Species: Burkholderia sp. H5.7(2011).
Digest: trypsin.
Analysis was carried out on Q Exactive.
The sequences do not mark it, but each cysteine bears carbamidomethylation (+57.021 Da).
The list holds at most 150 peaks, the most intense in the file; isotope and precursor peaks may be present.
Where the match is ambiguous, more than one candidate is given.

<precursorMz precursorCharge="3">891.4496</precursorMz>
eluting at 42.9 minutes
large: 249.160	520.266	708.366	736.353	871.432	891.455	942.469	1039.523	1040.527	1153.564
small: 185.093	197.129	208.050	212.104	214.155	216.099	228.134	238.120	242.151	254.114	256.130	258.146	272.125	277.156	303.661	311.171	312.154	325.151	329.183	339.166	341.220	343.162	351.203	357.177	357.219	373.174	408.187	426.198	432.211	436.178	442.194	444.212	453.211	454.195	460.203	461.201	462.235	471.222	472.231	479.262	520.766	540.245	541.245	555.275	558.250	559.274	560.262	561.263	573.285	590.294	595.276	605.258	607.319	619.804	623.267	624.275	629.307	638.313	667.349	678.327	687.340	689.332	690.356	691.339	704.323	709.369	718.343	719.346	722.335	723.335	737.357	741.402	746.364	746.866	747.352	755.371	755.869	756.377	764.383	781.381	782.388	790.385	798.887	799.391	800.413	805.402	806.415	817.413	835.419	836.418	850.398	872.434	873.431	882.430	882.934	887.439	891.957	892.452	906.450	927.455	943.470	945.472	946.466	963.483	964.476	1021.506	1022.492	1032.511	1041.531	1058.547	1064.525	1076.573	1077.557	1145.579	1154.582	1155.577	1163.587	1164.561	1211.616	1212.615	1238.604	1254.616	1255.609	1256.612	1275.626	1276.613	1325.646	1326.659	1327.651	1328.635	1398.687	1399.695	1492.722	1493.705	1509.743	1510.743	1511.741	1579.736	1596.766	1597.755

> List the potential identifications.
IYSDSGIVQISPSATNPAYTQQGFK (prob. 99%)

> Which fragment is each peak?
internal SP (185.093), internal NP (212.104), internal QI-CO (214.155), internal TN (216.099), internal VQ (228.134), internal PSA-H2O (238.120), internal QI (242.151), a2 (249.160), internal SPS-H2O (254.114), internal PSA (256.130), internal SGI (258.146), internal SPS (272.125), b2 (277.156), internal QIS-H2O (311.171), internal QIS (329.183), internal IVQ (341.220), internal SPSA (343.162), y3 (351.203), internal PSAT (357.177), internal DSGI (373.174), b4-H2O (461.201), y4-NH3 (462.235), internal PSATN (471.222), y4 (479.262), y9++ (520.266), y9++ isotope (520.766), internal PAYTQ (561.263), y5-NH3 (590.294), a6 (595.276), b6-H2O (605.258), y5 (607.319), b6 (623.267), b6 isotope (624.275), y6-H2O (690.356), y6-NH3 (691.339), y6 (708.366), y6 isotope (709.369), b7-H2O (718.343), b7-H2O isotope (719.346), b7 (736.353), b7 isotope (737.357), y14-H2O++ (746.364), y14-H2O++ isotope (746.866), y14++ (755.371), y14++ isotope (755.869), y15++ (798.887), y15++ isotope (799.391), b8-H2O (817.413), b8 (835.419), b8 isotope (836.418), y7 (871.432), y7 isotope (872.434), y7 2nd isotope (873.431), y8 (942.469), y8 isotope (943.470), b9-H2O (945.472), b9 (963.483), y9-H2O (1021.506), y9-NH3 (1022.492), y9 (1039.523), y9 isotope (1040.527), y9 2nd isotope (1041.531), b10-H2O (1058.547), b10 (1076.573), b11-H2O (1145.579), y10 (1153.564), b11 (1163.587), y11 (1254.616), y11 isotope (1255.609), y11 2nd isotope (1256.612), y12 (1325.646), y12 isotope (1326.659), y12 2nd isotope (1327.651), y14-NH3 (1492.722), y14 (1509.743), y14 isotope (1510.743), y14 2nd isotope (1511.741), y15-NH3 (1579.736), y15 (1596.766)

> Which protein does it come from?
Branched-chain amino acid ABC transporter substrate-binding protein (DF015_30355, A0AB74D3Y4, Burkholderia ubonensis), residues 119 to 143; the same sequence is also encoded elsewhere (other genes: 5).

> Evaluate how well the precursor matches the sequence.
The theoretical value, m/z 891.4449, yields a relative error of +5.2 ppm.

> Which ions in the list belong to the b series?
b2, b6, b7, b8, b9, b10 and b11.

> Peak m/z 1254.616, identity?
The signal at m/z 1254.616 corresponds to y11, namely the last 11 residues (TNPAYTQQGFK), charge 1+.